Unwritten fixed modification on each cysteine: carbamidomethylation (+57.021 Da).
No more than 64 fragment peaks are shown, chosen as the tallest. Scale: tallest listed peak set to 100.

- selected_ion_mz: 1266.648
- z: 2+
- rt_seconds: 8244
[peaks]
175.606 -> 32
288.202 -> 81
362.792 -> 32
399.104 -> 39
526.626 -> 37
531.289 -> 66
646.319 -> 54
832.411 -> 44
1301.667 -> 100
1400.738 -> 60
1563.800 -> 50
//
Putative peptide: GLAADQTQALYVGDAILSVN(+0.98)GADLR
Match confidence: 90%
Other contenders: n/a
PTMs: deamidation on N20
Theoretical neutral mass: 2531.2867 Da
Intensity explained: 77%
Backbone bonds with an ion: 7 of 24
Protein: Beta-1-syntrophin (SNTB1, Q13884)
Precursor neutral mass: 2531.281 Da
Marked peaks:
288.20,y2
531.29,y5
646.32,y6
832.41,y8
1301.67,y13
1400.74,y14
1563.80,y15

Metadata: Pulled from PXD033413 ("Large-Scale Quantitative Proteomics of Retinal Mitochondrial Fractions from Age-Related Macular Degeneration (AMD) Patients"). Taxonomy: Homo sapiens. Conditions of this sample: material: retinal pigment epithelium, organelle-enriched fraction; clinical group: no AMD (Minnesota Grading System stage 1). Digest: trypsin. Instrument of acquisition: Orbitrap Fusion Lumos.